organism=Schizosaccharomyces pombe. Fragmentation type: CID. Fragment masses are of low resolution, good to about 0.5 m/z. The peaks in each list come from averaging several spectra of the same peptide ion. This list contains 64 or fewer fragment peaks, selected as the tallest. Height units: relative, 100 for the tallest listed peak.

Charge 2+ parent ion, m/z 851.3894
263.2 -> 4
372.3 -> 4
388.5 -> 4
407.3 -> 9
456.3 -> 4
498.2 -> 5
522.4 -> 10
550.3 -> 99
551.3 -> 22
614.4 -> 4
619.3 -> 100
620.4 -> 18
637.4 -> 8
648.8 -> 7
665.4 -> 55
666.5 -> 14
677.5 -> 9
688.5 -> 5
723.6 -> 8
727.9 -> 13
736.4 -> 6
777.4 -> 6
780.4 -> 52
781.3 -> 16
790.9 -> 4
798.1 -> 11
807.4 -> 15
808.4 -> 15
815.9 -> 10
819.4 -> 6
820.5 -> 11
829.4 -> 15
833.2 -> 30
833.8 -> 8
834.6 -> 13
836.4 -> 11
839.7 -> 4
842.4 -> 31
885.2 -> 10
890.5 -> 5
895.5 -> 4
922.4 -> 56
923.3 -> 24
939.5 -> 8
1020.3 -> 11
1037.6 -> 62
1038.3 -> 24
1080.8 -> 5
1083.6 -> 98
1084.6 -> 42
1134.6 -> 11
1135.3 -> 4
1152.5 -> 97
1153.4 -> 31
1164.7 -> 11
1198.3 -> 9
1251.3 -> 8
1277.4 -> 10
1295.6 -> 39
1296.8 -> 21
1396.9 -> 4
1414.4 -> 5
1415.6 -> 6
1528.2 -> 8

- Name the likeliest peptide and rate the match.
  SYRPDSTDDDVYIR (99%)

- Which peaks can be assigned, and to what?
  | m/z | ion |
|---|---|
| 407.3 | b_3 |
| 550.3 | y_4 |
| 551.3 | y_4 13C |
| 619.3 | b_5 |
| 620.4 | b_5 13C |
| 665.4 | y_5 |
| 666.5 | y_5 13C |
| 780.4 | y_6 |
| 781.3 | y_6 13C |
| 807.4 | b_7 |
| 842.4 | parent-H2O^2+ |
| 895.5 | y_7 |
| 922.4 | b_8 |
| 923.3 | b_8 13C |
| 1037.6 | b_9 |
| 1083.6 | y_9 |
| 1084.6 | y_9 13C |
| 1134.6 | b_10-H2O |
| 1135.3 | b_10-NH3 |
| 1152.5 | b_10 |
| 1153.4 | b_10 13C |
| 1295.6 | y_11 |

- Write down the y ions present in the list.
  y4, y5, y6, y7, y9 and y11.

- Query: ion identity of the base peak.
  At m/z 619.3 the ion is b_5, which denotes the first 5 residues (SYRPD), charge 1+.

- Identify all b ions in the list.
  b3, b5, b7, b8, b9 and b10.